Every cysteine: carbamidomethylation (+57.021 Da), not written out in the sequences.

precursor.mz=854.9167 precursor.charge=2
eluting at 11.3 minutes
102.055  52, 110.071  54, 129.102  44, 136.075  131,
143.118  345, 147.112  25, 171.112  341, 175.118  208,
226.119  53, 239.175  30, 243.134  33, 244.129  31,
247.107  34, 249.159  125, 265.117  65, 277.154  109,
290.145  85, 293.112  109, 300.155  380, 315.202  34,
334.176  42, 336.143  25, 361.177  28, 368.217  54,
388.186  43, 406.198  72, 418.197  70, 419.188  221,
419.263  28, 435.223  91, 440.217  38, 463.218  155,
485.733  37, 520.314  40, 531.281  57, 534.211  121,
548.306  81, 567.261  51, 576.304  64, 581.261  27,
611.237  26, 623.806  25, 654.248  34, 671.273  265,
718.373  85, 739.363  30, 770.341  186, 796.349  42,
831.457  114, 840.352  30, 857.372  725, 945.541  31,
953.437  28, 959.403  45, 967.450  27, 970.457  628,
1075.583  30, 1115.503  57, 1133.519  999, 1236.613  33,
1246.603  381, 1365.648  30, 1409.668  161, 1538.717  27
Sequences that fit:
1. GLEYLYLSVHDEDR (confident, 99%)
Modified residues: none | Molecular formula: C76H113N19O26 | Calculated mass: 1707.8104 Da | Precursor mass error: +4.9 ppm | Share of listed intensity explained: 86% | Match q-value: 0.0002 | Measured neutral mass: 1707.819 Da | Residues whose order the peaks leave open: G1-L2
Fragment matches: 102.055 [immonium E] | 110.071 [immonium H] | 136.075 [immonium Y] | 143.118 [a2] | 171.112 [b2] | 175.118 [y1] | 243.134 [int. LE] | 249.159 [int. YL-CO] | 265.117 [int. EY-CO] | 277.154 [int. YL] | 290.145 [y2] | 293.112 [int. EY] | 300.155 [b3] | 388.186 [int. LEY-H2O] | 406.198 [int. LEY] | 419.188 [y3] | 435.223 [a4] | 440.217 [int. YLY] | 463.218 [b4] | 485.733 [y8++] | 534.211 [y4] | 548.306 [a5] | 567.261 [y9++] | 576.304 [b5] | 623.806 [y10++] | 654.248 [y5-NH3] | 671.273 [y5] | 739.363 [b6] | 770.341 [y6] | 840.352 [y7-NH3] | 857.372 [y7] | 953.437 [y8-NH3] | 970.457 [y8] | 1115.503 [y9-H2O] | 1133.519 [y9] | 1246.603 [y10] | 1409.668 [y11] | 1538.717 [y12]

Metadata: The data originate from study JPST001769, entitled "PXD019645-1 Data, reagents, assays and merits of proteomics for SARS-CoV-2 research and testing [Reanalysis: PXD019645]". Protein cleavage by trypsin. Data acquired on Orbitrap Fusion Lumos.